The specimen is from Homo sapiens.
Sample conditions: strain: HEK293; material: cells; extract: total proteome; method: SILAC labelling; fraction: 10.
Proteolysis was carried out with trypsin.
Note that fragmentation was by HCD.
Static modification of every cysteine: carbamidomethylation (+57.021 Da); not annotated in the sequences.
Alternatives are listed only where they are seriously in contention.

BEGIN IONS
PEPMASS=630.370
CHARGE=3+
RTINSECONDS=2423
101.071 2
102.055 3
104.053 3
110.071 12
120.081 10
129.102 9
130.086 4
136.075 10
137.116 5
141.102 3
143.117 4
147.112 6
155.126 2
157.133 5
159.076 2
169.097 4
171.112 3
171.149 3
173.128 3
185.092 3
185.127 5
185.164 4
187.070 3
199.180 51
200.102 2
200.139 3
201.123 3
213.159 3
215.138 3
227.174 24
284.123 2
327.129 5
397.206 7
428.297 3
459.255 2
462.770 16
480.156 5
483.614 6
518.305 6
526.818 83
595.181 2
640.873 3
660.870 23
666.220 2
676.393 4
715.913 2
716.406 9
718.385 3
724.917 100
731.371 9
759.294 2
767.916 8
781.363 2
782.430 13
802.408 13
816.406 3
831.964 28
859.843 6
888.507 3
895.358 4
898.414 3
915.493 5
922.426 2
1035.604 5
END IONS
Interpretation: LIVDPALDPALRRPSQK
Match probability: 0.99
Next best: none
PTMs: none
Molecular formula: C84H145N25O24
Intensity explained: 66%
Bond coverage: 9 of 16
From protein: Histone-lysine N-methyltransferase SETD1A (SETD1A, O15047)
Species: Homo sapiens
Residues the ladder does not order: L7-D8, P9-R13, P14-Q16
Explained peaks:
101.07	Q immonium
129.10	y(1)-H2O
130.09	y(1)-NH3
141.10	PA-CO internal
147.11	y(1)
157.13	AL-CO internal
169.10	PA internal
185.09	PS internal
185.13	AL internal
185.16	IV-CO internal
199.18	a(2)
213.16	IV internal
227.17	b(2)
284.12	DPA internal
397.21	DPAL internal
459.26	y(4)
518.31	y(9)-NH3 2+
526.82	y(9) 2+
640.87	y(11) 2+
676.39	y(12) 2+
716.41	y(13)-NH3 2+
724.92	y(13) 2+
782.43	y(14) 2+
831.96	y(15) 2+
888.51	y(16) 2+
1035.60	y(9)-NH3